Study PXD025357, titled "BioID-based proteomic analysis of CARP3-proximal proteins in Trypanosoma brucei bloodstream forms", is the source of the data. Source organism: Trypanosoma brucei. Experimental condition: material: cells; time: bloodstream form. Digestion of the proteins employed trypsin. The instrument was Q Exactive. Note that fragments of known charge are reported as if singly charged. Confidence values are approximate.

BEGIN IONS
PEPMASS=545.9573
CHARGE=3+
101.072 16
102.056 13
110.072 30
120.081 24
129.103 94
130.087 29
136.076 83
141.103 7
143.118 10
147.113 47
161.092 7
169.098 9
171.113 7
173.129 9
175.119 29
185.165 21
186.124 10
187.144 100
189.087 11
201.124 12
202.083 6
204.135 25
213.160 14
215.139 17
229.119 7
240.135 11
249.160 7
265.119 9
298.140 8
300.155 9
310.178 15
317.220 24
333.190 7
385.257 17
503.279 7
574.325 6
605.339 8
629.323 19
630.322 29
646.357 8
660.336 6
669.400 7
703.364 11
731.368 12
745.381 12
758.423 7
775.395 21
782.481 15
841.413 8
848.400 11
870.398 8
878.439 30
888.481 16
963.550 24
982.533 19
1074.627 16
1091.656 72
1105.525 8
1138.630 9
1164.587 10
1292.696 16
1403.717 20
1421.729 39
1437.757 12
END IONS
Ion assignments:
m/z 147.113: y1 +K
m/z 204.135: y2 +G
m/z 317.220: y3 +I
m/z 503.279: y5 +AD
m/z 574.325: y6 +A
m/z 703.364: y7 +E
m/z 888.481: y8 +K[+57.0215]
m/z 1164.587: y10 +FE
m/z 1292.696: y11 +K
m/z 1421.729: y12 +E
m/z 215.139: b2 +TI
m/z 310.178: b5^2+ +EKF
m/z 660.336: b11^2+
m/z 745.381: b13^2+ +IG
m/z 129.103: y1-H2O
m/z 130.087: y1-NH3
m/z 186.124: y2-H2O
m/z 1403.717: y12-H2O
m/z 731.368: b6-NH3
m/z 187.144: a2
m/z 300.155: int. ADI
m/z 102.056: imm E
m/z 120.081: imm F
Proposed sequence: TIEKFEK[+57.0215]EAADIGK (high)
Chemical formula: C72H118N18O25 | Calculated monoisotopic mass: 1634.8516 Da | Error: -0.9 ppm | Intensity explained: 46% | Cleavages seen: 11 of 13 | Protein match: Elongation factor 1-alpha 1 (TEF1, P86934) | Organism: Trypanosoma brucei | Observed mass: 1634.850 Da | Stretches of unproven order: T1-I2, A10-D11